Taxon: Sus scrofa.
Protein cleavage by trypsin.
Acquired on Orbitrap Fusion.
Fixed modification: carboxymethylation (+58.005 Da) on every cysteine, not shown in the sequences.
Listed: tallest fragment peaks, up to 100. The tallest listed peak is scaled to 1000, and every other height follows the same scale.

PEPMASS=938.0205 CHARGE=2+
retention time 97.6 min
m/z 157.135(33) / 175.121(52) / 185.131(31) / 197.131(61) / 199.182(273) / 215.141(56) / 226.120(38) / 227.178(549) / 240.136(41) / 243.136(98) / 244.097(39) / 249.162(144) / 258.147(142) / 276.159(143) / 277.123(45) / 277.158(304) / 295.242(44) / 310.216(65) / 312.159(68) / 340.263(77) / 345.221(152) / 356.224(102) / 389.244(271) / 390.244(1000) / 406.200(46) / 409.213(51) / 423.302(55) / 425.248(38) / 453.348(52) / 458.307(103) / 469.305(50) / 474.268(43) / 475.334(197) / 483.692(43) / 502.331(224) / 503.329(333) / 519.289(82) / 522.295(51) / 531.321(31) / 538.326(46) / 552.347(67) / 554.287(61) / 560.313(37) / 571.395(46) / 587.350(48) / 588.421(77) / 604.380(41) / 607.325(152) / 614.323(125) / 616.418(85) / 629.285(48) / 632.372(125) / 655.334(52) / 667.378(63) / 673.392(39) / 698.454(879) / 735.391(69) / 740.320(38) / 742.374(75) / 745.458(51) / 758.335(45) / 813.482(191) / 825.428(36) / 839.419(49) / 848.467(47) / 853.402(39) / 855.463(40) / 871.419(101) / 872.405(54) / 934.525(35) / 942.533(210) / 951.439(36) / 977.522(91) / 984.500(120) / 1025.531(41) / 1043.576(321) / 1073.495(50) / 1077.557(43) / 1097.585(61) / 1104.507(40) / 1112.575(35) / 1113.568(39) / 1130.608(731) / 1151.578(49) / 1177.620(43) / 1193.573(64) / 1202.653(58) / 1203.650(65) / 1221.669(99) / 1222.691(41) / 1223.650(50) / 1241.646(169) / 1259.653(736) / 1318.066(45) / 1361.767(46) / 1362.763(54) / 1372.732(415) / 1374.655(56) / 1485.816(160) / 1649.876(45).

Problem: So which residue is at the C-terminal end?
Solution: It is lysine (K).

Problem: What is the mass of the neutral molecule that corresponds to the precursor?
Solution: Mass (neutral) 1874.026 Da, computed as (m/z − 1.00728) × 2.

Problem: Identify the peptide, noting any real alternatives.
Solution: LLYLLESTEDPVIIEK
Confidence: 0.99

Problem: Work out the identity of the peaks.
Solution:
PV internal 197.131
a2 199.182
LE-CO internal 215.141
b2 227.178
LE internal 243.136
LY-CO internal 249.162
y2-H2O 258.147
y2 276.159
LY internal 277.158
PVI internal 310.216
DPV internal 312.159
LLE internal 356.224
y3 389.244
b3 390.244
PVII internal 423.302
DPVI internal 425.248
a4 475.334
y4 502.331
b4 503.329
YLLE internal 519.289
y9++ 522.295
PVIIE internal 552.347
a5 588.421
b5 616.418
y6 698.454
b6 745.458
y7 813.482
y8 942.533
y9 1043.576
y10 1130.608
b10 1177.620
y11-H2O 1241.646
y11 1259.653
y12 1372.732
y13 1485.816

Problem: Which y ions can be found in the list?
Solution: y2, y3, y4, y6, y7, y8, y9, y10, y11, y12 and y13.